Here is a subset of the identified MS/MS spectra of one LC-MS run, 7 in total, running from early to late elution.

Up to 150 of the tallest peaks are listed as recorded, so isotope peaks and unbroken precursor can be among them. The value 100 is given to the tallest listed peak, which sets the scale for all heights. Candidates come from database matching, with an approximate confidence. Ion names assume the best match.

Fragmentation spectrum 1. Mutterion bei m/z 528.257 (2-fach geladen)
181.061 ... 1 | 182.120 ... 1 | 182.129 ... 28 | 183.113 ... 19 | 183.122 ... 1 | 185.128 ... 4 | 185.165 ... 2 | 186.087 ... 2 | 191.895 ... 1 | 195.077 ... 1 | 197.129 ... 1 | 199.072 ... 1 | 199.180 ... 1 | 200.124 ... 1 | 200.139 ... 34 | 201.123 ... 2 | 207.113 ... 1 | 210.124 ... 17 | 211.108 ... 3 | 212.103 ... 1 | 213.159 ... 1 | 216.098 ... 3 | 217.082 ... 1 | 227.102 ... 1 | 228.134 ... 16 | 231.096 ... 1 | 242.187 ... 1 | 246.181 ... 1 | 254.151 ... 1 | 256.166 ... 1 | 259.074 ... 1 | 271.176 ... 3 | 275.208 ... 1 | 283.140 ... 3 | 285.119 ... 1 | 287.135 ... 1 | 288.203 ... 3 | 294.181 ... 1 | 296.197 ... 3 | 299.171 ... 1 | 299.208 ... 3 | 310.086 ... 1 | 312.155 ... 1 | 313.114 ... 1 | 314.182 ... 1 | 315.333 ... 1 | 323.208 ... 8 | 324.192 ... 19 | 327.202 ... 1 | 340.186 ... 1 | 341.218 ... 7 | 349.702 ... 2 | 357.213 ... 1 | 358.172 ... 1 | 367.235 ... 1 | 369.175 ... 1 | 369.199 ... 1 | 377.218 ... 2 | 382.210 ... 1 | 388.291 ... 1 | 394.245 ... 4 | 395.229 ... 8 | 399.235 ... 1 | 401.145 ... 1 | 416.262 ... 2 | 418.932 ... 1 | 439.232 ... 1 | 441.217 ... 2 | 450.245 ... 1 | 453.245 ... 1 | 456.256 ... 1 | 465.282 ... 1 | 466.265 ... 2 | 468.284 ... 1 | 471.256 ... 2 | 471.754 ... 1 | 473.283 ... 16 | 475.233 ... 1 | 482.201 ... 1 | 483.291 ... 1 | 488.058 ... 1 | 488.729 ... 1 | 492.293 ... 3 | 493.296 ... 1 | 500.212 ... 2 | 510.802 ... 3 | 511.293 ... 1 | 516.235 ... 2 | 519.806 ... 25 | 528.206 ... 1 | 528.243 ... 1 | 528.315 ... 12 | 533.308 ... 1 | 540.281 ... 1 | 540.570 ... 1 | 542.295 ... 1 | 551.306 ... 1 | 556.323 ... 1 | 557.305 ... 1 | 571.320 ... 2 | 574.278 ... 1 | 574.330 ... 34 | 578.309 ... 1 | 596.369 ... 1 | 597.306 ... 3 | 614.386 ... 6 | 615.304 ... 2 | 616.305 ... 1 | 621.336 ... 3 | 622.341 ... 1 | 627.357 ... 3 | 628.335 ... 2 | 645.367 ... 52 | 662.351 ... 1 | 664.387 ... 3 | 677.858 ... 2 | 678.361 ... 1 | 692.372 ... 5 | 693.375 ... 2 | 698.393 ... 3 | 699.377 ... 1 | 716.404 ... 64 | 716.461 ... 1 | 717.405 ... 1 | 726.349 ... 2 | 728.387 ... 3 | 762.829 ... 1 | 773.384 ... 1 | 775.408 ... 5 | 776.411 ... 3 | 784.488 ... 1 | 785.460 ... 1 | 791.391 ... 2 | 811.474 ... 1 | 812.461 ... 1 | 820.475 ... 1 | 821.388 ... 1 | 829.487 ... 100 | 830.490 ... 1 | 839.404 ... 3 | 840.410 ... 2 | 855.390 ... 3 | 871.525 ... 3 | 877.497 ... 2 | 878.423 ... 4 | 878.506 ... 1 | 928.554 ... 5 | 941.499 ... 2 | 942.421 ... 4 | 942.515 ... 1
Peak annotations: {"294.181": "y(2)+", "441.217": "y(3)+", "540.281": "y(4)+", "597.306": "y(5)+", "726.349": "y(6)+", "855.390": "y(7)+", "942.421": "y(8)+", "201.123": "b(2)+", "516.235": "b(5)+", "615.304": "b(6)+", "377.218": "y(3)-CH4SO+", "533.308": "y(5)-CH4SO+", "662.351": "y(6)-CH4SO+", "791.391": "y(7)-CH4SO+", "878.423": "y(8)-CH4SO+", "183.113": "b(2)-H2O+", "312.155": "b(3)-H2O+", "616.305": "b(6)+ isotope"}
Proposed peptide: ISEEGVM(+15.99)FK (high)
Looks chimeric with: QVLAATGQIR [z=2] - b(2)+ 228.134, y(2)+ 288.203, b(3)+ 341.218, y(3)+ 416.262, y(4)+ 473.283, b(5)+ 483.291, y(5)+ 574.330, y(6)+ 645.367, y(7)+ 716.404, y(8)+ 829.487, y(9)+ 928.554

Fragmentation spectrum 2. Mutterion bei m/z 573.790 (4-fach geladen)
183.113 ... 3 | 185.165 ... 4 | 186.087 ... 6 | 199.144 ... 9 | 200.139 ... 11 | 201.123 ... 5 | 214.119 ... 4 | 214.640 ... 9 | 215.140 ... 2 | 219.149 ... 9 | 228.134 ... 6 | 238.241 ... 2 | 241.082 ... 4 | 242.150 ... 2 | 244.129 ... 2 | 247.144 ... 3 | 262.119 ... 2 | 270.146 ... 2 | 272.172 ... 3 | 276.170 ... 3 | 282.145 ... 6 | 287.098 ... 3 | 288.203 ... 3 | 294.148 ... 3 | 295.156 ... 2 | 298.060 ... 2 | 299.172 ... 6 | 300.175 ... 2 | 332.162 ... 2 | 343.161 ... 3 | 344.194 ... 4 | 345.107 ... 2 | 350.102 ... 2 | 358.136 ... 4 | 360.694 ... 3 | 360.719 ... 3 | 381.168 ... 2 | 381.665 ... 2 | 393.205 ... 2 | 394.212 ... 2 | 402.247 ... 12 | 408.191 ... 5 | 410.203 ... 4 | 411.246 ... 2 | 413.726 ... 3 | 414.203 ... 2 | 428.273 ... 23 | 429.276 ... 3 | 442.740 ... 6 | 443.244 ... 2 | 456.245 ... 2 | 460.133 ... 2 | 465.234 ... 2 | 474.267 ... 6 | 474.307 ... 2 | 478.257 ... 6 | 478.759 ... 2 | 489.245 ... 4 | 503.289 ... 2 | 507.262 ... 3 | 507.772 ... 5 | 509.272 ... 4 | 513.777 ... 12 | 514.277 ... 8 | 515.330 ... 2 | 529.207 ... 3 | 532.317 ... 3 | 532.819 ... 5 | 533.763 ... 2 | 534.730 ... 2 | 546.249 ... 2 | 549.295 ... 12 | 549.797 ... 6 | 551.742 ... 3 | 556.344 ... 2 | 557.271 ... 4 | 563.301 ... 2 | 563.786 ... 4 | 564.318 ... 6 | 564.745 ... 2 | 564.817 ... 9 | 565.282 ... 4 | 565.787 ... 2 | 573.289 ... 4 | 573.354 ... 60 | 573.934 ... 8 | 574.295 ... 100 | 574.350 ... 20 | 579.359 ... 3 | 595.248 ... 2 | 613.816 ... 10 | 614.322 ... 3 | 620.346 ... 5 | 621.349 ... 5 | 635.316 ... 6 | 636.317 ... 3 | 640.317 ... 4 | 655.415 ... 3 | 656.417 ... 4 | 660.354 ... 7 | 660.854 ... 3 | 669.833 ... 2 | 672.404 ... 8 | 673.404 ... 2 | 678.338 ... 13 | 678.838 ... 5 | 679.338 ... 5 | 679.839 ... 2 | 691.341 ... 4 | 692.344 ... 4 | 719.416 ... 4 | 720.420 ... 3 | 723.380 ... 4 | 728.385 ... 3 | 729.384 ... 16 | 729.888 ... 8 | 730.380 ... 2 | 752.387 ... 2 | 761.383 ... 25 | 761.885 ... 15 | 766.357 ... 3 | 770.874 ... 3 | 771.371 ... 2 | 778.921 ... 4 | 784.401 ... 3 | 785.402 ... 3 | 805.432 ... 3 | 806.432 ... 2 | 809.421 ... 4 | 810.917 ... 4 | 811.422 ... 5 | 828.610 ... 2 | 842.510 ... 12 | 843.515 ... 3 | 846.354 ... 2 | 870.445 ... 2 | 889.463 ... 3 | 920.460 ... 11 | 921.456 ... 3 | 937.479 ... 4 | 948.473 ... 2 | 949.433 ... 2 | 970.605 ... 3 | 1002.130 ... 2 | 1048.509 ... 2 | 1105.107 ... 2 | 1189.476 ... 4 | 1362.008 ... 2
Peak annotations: {"428.273": "y(3)+", "214.640": "y(3)++", "785.402": "y(7)+", "393.205": "y(7)++", "442.740": "y(8)++", "478.257": "y(9)++", "513.777": "y(10)++", "549.295": "y(11)++", "613.816": "y(12)++", "678.338": "y(13)++", "770.874": "y(15)++", "247.144": "b(2)+", "474.307": "b(4)+", "809.421": "b(7)+", "937.479": "b(8)+", "533.763": "b(9)++", "411.246": "y(3)-NH3+", "640.317": "y(6)-NH3+", "920.460": "b(8)-NH3+", "1048.509": "b(9)-H2O+", "219.149": "a(2)+", "214.119": "internal AAA", "242.150": "internal AAV", "343.161": "internal EAAA", "358.136": "internal QGGD", "215.140": "y(3)++ isotope", "429.276": "y(3)+ isotope", "443.244": "y(8)++ isotope", "478.759": "y(9)++ isotope", "514.277": "y(10)++ isotope", "549.797": "y(11)++ isotope", "614.322": "y(12)++ isotope", "678.838": "y(13)++ isotope", "679.338": "y(13)++ 2nd isotope", "679.839": "y(13)++ 3rd isotope", "771.371": "y(15)++ isotope", "921.456": "b(8)-NH3+ isotope"}
Proposed peptide: VFKVDYGQEEAAAVQGGDPRR (very high)
Looks chimeric with: QGLQVLVNM(+15.99)K [z=2] - b(2)+ 186.087, y(2)+ 294.148, b(3)+ 299.172, y(3)+ 408.191, y(4)+ 507.262, y(5)+ 620.346, y(6)+ 719.416

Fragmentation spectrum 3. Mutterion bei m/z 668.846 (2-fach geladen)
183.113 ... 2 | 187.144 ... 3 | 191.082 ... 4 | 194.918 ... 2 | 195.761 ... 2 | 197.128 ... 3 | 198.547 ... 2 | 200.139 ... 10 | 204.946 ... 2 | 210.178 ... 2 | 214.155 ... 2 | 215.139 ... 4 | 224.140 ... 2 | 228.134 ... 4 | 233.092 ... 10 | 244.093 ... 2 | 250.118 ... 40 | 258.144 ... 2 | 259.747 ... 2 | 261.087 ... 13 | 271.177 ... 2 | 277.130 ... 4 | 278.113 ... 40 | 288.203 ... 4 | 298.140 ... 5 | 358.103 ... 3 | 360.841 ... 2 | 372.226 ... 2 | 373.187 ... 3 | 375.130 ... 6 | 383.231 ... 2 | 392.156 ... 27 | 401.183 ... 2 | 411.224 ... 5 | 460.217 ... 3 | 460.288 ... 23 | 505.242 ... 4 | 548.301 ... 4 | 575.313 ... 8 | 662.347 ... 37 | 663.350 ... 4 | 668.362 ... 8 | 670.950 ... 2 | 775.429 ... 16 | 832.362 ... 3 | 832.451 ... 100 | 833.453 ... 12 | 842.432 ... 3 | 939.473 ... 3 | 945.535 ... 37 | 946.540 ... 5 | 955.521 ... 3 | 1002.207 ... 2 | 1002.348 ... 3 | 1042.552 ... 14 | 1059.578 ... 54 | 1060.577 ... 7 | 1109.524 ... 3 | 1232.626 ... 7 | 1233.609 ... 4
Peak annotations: {"288.203": "y(2)+", "460.288": "y(4)+", "575.313": "y(5)+", "662.347": "y(6)+", "775.429": "y(7)+", "832.451": "y(8)+", "945.535": "y(9)+", "1059.578": "y(10)+", "278.113": "b(2)+", "392.156": "b(3)+", "505.242": "b(4)+", "271.177": "y(2)-NH3+", "372.226": "y(3)-NH3+", "1042.552": "y(10)-NH3+", "261.087": "b(2)-NH3+", "375.130": "b(3)-NH3+", "250.118": "a(2)+", "187.144": "internal TI-CO", "197.128": "internal TI-H2O", "200.139": "internal NL-CO", "215.139": "internal TI", "228.134": "internal NL", "258.144": "internal GLS", "663.350": "y(6)+ isotope", "833.453": "y(8)+ isotope", "946.540": "y(9)+ isotope", "1060.577": "y(10)+ isotope"}
Proposed peptide: NYNLGLSDATIR (very high)

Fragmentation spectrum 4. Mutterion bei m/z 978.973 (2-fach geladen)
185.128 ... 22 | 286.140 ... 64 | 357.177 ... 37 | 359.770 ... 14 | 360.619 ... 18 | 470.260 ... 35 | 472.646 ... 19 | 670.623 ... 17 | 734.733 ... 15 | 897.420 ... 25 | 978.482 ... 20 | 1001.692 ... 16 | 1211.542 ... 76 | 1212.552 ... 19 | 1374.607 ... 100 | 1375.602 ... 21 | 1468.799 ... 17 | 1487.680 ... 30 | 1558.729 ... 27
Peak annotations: {"897.420": "y(7)+", "1211.542": "y(10)+", "1374.607": "y(11)+", "1487.680": "y(12)+", "1558.729": "y(13)+", "286.140": "b(3)+", "470.260": "b(5)+", "185.128": "internal IA", "357.177": "internal GDIA", "1212.552": "y(10)+ isotope", "1375.602": "y(11)+ isotope"}
Proposed peptide: IGDIAIYGQESNYTAWR (high)

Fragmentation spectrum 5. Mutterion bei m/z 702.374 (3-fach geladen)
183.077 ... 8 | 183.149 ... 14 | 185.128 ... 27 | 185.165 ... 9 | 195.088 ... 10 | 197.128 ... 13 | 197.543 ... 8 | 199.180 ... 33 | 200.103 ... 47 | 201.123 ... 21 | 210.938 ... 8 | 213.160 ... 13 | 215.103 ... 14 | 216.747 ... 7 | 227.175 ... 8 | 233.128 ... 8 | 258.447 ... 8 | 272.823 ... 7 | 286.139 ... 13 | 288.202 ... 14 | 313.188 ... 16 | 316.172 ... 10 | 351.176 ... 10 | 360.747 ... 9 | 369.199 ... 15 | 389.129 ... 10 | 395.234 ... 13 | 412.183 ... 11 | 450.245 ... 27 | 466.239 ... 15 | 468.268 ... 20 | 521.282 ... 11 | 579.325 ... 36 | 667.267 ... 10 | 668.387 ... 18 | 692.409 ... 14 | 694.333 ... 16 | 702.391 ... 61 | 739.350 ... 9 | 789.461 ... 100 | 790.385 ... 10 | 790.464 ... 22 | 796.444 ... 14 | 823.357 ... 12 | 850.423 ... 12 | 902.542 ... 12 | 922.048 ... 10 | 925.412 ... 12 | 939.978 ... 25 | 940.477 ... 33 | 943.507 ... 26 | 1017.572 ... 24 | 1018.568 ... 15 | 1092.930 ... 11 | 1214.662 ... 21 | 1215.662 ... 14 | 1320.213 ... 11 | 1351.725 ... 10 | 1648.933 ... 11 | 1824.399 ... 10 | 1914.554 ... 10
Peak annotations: {"369.199": "y(3)+", "468.268": "y(4)+", "668.387": "y(6)+", "796.444": "y(7)+", "943.507": "y(8)+", "1214.662": "y(11)+", "1351.725": "y(12)+", "939.978": "y(17)++", "227.175": "b(2)+", "199.180": "a(2)+", "940.477": "y(17)++ isotope", "1215.662": "y(11)+ isotope"}
Proposed peptide: LLPVDSEHSAIFQSLVGHR (high)
Looks chimeric with: AQIVGFNSSNADLPILYQR [z=3] - b(2)+ 200.103, b(3)+ 313.188, y(3)+ 466.239, y(4)+ 579.325, y(5)+ 692.409, y(6)+ 789.461, y(7)+ 902.542, y(8)+ 1017.572

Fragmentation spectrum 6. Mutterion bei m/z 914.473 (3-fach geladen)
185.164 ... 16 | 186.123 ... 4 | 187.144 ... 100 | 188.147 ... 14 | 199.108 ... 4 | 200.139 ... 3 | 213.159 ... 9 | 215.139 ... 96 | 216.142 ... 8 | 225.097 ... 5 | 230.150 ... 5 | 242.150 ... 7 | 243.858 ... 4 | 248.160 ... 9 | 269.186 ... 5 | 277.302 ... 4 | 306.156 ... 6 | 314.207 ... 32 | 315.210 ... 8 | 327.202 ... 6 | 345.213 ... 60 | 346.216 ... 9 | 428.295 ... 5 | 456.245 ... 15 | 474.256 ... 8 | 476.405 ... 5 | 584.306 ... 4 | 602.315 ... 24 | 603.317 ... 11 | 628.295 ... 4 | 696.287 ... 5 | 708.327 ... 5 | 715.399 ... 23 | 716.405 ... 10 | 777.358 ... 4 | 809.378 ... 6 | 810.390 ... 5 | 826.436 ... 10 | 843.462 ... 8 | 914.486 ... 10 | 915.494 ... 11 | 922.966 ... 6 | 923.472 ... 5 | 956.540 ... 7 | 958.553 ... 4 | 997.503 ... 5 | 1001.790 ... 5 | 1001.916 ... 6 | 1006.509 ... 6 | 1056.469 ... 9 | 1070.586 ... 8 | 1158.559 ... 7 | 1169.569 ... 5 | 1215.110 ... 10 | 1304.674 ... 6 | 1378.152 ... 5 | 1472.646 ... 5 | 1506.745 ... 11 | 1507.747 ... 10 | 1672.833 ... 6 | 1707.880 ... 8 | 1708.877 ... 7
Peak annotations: {"248.160": "y(2)+", "345.213": "y(3)+", "474.256": "y(4)+", "602.315": "y(6)+", "715.399": "y(7)+", "843.462": "y(8)+", "956.540": "y(9)+", "1070.586": "y(10)+", "1304.674": "y(12)+", "1506.745": "y(14)+", "1006.509": "y(19)++", "215.139": "b(2)+", "314.207": "b(3)+", "230.150": "y(2)-H2O+", "327.202": "y(3)-H2O+", "456.245": "y(4)-H2O+", "584.306": "y(6)-H2O+", "826.436": "y(8)-NH3+", "997.503": "y(19)-H2O++", "187.144": "a(2)+", "185.164": "internal LV-CO", "199.108": "internal PT", "213.159": "internal LV", "225.097": "internal HS", "242.150": "internal IQ", "306.156": "internal PAH", "188.147": "a(2)+ isotope", "216.142": "b(2)+ isotope", "315.210": "b(3)+ isotope", "346.216": "y(3)+ isotope", "603.317": "y(6)+ isotope", "716.405": "y(7)+ isotope", "1507.747": "y(14)+ isotope"}
Proposed peptide: TLVLSTDPAHSLSDSFNIQLGAEPTK (very high)

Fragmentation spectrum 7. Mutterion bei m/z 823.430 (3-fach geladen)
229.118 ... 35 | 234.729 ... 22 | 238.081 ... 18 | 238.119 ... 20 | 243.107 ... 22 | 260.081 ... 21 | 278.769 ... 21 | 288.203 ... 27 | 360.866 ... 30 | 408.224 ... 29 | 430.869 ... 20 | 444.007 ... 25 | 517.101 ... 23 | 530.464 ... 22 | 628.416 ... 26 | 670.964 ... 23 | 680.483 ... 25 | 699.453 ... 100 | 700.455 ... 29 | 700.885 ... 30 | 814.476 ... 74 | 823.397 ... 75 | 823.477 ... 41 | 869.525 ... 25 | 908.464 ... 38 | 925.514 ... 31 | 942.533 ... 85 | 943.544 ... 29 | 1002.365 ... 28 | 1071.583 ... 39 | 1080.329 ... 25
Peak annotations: {"288.203": "y(2)+", "628.416": "y(5)+", "699.453": "y(6)+", "814.476": "y(7)+", "942.533": "y(8)+", "1071.583": "y(9)+", "229.118": "b(2)+", "908.464": "b(9)+", "925.514": "y(8)-NH3+", "700.455": "y(6)+ isotope", "943.544": "y(8)+ isotope"}
Proposed peptide: IDAVIHMGAISSTTEQDANLLLR (high)

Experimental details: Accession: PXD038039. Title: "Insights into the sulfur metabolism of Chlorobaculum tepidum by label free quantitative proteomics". In terms of species, the sample is from Chlorobaculum tepidum TLS. Sample details: material: whole cell lysate; time: 40 hours post incubation. Proteins were digested with trypsin. The peptide ions were fragmented by HCD.